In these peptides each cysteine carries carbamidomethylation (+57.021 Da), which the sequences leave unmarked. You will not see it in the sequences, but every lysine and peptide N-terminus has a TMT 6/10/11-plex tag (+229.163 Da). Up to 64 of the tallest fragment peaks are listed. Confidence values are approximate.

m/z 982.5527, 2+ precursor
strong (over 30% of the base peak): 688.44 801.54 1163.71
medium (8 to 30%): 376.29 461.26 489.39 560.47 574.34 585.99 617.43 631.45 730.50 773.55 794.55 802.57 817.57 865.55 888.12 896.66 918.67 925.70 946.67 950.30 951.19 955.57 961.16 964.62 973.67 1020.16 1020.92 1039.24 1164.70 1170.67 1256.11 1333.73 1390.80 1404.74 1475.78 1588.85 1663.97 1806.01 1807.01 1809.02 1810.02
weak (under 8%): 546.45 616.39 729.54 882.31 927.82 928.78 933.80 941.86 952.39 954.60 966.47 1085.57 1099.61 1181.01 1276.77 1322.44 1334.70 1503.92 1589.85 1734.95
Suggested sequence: ACLGGLPSNAYAAIK, secure, 99%
PTMs: only the fixed ones
Chemical formula: C82[13C]8H148N20[15N]2O24S
Theoretical neutral mass: 1963.0967 Da
Mass error: -3.0 ppm
Bond coverage: 10 of 14
Protein: Cathepsin F (Ctsf, Q9R013)
Order not fixed by the main ion series: P7-N9, Y11-A12
Identified fragments:
- y1 +K, 376.29
- y2 +I, 489.39
- y3 +A, 560.47
- y5 +YA, 794.55
- y6 +A, 865.55
- y9 +PSN, 1163.71
- y10 +L, 1276.77
- y12 +GG, 1390.80
- y13 +L, 1503.92
- y14 +C, 1663.97
- b2 +AC, 461.26
- b3 +L, 574.34
- b5 +GG, 688.44
- b6 +L, 801.54
- b9 +PSN, 1099.61
- b10 +A, 1170.67
- b12 +YA, 1404.74
- b13 +A, 1475.78
- b14 +I, 1588.85
- a3, 546.45
- a6, 773.55
- y4 or b4, 631.45
- b11 or y11, 1333.73
- precursor-H2O^2+, 973.67
- b6 M+1, 802.57
- y9 M+1, 1164.70
- b14 M+1, 1589.85

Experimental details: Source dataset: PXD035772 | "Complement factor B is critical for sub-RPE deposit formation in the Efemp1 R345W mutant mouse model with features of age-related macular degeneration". The sample under study is from Mus musculus. Cleavage enzyme: trypsin. Acquisition details: instrument Orbitrap Fusion Lumos, fragmentation CID. Expect fragment mass errors of up to 0.5 m/z.